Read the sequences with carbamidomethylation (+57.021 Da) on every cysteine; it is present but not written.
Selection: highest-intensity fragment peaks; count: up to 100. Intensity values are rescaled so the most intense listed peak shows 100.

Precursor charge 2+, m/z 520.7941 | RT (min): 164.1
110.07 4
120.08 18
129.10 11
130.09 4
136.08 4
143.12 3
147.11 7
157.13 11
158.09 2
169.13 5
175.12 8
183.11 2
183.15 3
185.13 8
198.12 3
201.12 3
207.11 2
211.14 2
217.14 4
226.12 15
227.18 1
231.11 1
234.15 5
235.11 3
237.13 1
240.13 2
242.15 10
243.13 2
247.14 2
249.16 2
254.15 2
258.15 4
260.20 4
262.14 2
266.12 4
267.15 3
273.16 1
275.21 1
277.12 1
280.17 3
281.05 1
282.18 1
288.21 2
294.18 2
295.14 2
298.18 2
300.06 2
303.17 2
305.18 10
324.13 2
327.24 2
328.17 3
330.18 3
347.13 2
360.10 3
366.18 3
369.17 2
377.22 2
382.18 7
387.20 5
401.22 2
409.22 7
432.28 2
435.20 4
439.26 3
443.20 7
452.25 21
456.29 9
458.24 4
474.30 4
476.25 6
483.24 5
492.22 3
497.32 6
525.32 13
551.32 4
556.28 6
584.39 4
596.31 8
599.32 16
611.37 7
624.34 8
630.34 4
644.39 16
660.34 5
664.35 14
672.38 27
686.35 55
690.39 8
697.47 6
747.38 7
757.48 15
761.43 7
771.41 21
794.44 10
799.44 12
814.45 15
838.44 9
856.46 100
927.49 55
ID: LAGLSFFASK - 99%
Modifications: none
Elemental formula: C50H77N11O13
Calculated monoisotopic mass: 1039.5702 Da
Precursor error: +3.3 ppm
Share of listed intensity explained: 49%
Observed mass: 1039.574 Da
Cleavage: one end was not made by the enzyme
Order taken from the database: none
Peak labels:
147.11  y1 +K
234.15  y2 +S
305.18  y3 +A
452.25  y4 +F
599.32  y5 +F
686.35  y6 +S
799.44  y7 +L
856.46  y8 +G
927.49  y9 +A
185.13  b2 +LA
242.15  b3 +G
129.10  y1-H2O
130.09  y1-NH3
838.44  y8-H2O
157.13  a2
183.11  LS-H2O internal
201.12  LS internal
207.11  SF-CO internal
235.11  SF internal
240.13  GLS-H2O internal
258.15  GLS internal
267.15  FF-CO internal
295.14  FF internal
382.18  SFF internal
120.08  imm(F)

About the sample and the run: The study's record names Homo sapiens and Toxoplasma gondii RH. Conditions of this sample: strain: RH AP2XII-1 mAID / AP2XI-2 mAID; material: infected human foreskin fibroblast cells; genotype: AP2XII-1 and AP2XI-2 conditional double knockdown (auxin-inducible degron); treatment: indole-3-acetic acid (AP2 depletion); time: 48 h; medium: DMEM with 10% fetal bovine serum. The peptides result from digestion with trypsin. The mass spectrometer used for acquisition was Q Exactive HF.